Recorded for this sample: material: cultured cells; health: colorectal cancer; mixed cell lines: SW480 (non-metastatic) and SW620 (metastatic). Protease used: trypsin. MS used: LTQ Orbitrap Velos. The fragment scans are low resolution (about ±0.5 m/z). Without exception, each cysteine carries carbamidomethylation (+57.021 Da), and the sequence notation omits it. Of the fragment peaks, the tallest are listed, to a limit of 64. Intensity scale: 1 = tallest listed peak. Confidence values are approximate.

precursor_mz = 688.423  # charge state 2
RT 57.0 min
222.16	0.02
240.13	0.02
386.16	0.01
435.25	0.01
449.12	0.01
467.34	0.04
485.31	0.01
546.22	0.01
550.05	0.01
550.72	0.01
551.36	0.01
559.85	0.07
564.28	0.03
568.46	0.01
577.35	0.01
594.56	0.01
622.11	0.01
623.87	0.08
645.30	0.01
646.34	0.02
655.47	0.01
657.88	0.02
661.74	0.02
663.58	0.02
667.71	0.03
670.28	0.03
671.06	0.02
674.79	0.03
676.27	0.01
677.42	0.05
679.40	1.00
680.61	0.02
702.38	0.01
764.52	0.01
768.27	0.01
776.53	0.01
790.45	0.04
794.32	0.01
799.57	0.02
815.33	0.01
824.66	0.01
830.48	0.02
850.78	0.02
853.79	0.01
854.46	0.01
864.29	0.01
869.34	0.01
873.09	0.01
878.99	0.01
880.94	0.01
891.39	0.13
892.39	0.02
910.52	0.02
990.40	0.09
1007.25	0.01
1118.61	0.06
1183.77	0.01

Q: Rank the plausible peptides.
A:
* EKKVTILELFR (0.99)

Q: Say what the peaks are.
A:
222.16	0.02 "none"
240.13	0.02 "none"
386.16	0.01 "none"
435.25	0.01 "none"
449.12	0.01 "none"
467.34	0.04 "b4-H2O"
485.31	0.01 "none"
546.22	0.01 "none"
550.05	0.01 "none"
550.72	0.01 "none"
551.36	0.01 "none"
559.85	0.07 "y9²⁺"
564.28	0.03 "y4"
568.46	0.01 "none"
577.35	0.01 "none"
594.56	0.01 "none"
622.11	0.01 "none"
623.87	0.08 "y10²⁺"
645.30	0.01 "none"
646.34	0.02 "none"
655.47	0.01 "none"
657.88	0.02 "none"
661.74	0.02 "none"
663.58	0.02 "none"
667.71	0.03 "none"
670.28	0.03 "none"
671.06	0.02 "none"
674.79	0.03 "none"
676.27	0.01 "none"
677.42	0.05 "y5"
679.40	1.00 "precursor-H2O²⁺"
680.61	0.02 "none"
702.38	0.01 "none"
764.52	0.01 "none"
768.27	0.01 "none"
776.53	0.01 "none"
790.45	0.04 "y6"
794.32	0.01 "none"
799.57	0.02 "none"
815.33	0.01 "none"
824.66	0.01 "none"
830.48	0.02 "none"
850.78	0.02 "none"
853.79	0.01 "none"
854.46	0.01 "none"
864.29	0.01 "none"
869.34	0.01 "none"
873.09	0.01 "none"
878.99	0.01 "none"
880.94	0.01 "none"
891.39	0.13 "y7"
892.39	0.02 "y7 isotope"
910.52	0.02 "none"
990.40	0.09 "y8"
1007.25	0.01 "none"
1118.61	0.06 "y9"
1183.77	0.01 "none"

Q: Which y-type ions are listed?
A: y4, y5, y6, y7, y8, y9 and y10.

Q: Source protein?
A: Solute carrier family 2, facilitated glucose transporter member 1 (SLC2A1, P11166), residues 254 to 264.

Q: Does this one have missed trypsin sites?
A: Yes, 2: after K2 and K3.